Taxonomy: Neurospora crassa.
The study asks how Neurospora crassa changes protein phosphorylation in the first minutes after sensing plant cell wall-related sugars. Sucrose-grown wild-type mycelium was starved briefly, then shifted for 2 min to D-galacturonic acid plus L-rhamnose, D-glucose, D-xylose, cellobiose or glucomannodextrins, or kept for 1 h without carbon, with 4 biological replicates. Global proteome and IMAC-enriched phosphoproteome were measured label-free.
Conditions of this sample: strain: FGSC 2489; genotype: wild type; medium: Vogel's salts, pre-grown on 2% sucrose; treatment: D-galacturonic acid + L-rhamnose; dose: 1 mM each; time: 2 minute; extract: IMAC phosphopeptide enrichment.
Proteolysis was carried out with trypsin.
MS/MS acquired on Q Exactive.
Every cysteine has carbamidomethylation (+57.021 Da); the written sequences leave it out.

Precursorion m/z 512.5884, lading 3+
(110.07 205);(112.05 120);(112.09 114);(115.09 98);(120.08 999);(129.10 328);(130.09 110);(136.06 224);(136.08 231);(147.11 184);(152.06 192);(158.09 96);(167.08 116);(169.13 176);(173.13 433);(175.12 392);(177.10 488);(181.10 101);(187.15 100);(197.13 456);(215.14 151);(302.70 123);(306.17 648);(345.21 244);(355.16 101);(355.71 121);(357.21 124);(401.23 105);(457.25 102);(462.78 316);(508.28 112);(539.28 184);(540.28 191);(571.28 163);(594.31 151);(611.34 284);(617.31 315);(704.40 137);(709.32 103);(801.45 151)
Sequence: SKSS[Phospho]PAPPPVYPTK
Estimated confidence: likely
Next best: SKS[Phospho]SPAPPPVYPTK [long shot]; S[Phospho]KSSPAPPPVYPTK [long shot]
Source protein: GTPase activating protein (NCU06362, Q7S9U4)
Organism: Neurospora crassa
Matched peaks for the first candidate: 129.10 y_1-H2O | 130.09 y_1-NH3 | 136.08 imm(Y) | 147.11 y_1 | 345.21 y_3 | 401.23 y_7^2 | 508.28 y_4 | 540.28 b_6-H3PO4 | 617.31 y_11^2 | 704.40 y_6 | 801.45 y_7